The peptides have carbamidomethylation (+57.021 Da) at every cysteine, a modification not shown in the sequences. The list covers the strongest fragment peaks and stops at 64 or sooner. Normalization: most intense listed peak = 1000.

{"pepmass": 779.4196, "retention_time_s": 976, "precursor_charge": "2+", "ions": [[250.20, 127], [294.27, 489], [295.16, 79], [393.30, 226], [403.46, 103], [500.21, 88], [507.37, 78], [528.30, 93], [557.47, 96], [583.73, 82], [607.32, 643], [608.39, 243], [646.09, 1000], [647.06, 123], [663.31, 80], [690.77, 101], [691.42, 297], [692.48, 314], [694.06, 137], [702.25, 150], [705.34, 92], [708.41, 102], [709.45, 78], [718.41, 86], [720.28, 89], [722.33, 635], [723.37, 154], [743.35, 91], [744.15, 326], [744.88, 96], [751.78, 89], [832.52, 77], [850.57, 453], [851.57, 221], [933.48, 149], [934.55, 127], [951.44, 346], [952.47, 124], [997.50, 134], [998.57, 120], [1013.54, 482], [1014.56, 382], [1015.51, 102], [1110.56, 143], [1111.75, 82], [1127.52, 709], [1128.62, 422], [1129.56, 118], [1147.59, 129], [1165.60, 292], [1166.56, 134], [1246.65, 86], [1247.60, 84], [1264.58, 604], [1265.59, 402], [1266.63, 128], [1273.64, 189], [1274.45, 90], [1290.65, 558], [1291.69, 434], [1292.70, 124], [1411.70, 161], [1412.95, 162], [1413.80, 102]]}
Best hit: GPIYNYKDTIVFK, probability 0.99
PTMs: none; Theoretical neutral mass: 1556.8239 Da; Mass error: +0.5 ppm; Intensity explained: 74%; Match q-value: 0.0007; Organism: Homo sapiens; Specificity: one end was not made by the enzyme; Stretches of unproven order: G1-I3, T9-I10
Assigned peaks: 250.20 (b3-H2O), 294.27 (y2), 393.30 (y3), 507.37 (y8^2+), 528.30 (b5-NH3), 607.32 (y5), 608.39 (y5 13C), 646.09 (y10^2+), 705.34 (y6-NH3), 708.41 (b6), 722.33 (y6), 723.37 (y6 13C), 832.52 (y7-H2O), 850.57 (y7), 851.57 (y7 13C), 933.48 (b8-H2O), 951.44 (b8), 952.47 (b8 13C), 1013.54 (y8), 1014.56 (y8 13C), 1110.56 (y9-NH3), 1111.75 (y9-NH3 13C), 1127.52 (y9), 1128.62 (y9 13C), 1147.59 (b10-H2O), 1165.60 (b10), 1166.56 (b10 13C), 1246.65 (b11-H2O), 1264.58 (b11), 1265.59 (b11 13C), 1273.64 (y10-NH3), 1274.45 (y10-NH3 13C), 1290.65 (y10), 1291.69 (y10 13C), 1411.70 (b12)

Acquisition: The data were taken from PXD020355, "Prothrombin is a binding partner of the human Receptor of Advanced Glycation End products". The sample comes from Homo sapiens. The study searched for new binding partners of the receptor for advanced glycation end products (RAGE) in human plasma. It used pull-down assays with the RAGE ectodomain, separated the bound proteins by SDS-PAGE, and identified excised gel bands by LC-MS/MS. Each run is one gel spot or band from a pull-down experiment. Enzymatic digestion was performed using trypsin. How were the spectra acquired? On LTQ Orbitrap, using CID. Fragments were measured at unit resolution, so match them within 0.5 m/z.